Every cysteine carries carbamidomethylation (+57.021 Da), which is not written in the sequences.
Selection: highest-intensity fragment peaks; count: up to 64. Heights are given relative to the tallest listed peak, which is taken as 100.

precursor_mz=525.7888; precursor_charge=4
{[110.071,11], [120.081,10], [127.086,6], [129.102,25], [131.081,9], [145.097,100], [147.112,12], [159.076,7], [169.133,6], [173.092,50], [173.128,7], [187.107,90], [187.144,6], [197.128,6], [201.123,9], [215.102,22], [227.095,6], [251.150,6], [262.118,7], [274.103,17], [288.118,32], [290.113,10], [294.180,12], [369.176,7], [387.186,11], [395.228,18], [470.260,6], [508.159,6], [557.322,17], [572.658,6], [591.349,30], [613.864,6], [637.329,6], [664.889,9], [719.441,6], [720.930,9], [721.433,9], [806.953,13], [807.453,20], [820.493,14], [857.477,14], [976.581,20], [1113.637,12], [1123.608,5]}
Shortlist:
  TADVTGDLTLHGVTKPVTFK: secure
Theoretical neutral mass: 2099.1263 Da
Matched intensity: 90%
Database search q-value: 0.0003
Order taken from the database: T1-A2, G6-D7, L8-T9, G12-V13, P16-V17
What each peak is: y1 (147.112); y2 (294.180); y3 (395.228); y5 (591.349); y6 (719.441); y7 (820.493); y9 (976.581); y10 (1113.637); y10(2+) (557.322); y11(2+) (613.864); y13(2+) (720.930); y15(2+) (806.953); y16(2+) (857.477); b2 (173.092); b3 (288.118); b4 (387.186); y1-H2O (129.102); b4-H2O (369.176); a2 (145.097); int TG-CO (131.081); int TG (159.076); int PV-CO (169.133); int VT-CO (173.128); int DV-CO (187.107); int PV (197.128); int VT (201.123); int DV (215.102); int LH (251.150); int TGD (274.103); imm(H) (110.071); imm(F) (120.081); y13(2+) 13C (721.433); y15(2+) 13C (807.453)

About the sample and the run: Recorded for this sample: material: biological traces on historical clothing; extract: SDS-PAGE single band, trypsin digest. Peptides were produced with trypsin as the protease. Data were collected on Orbitrap Astral.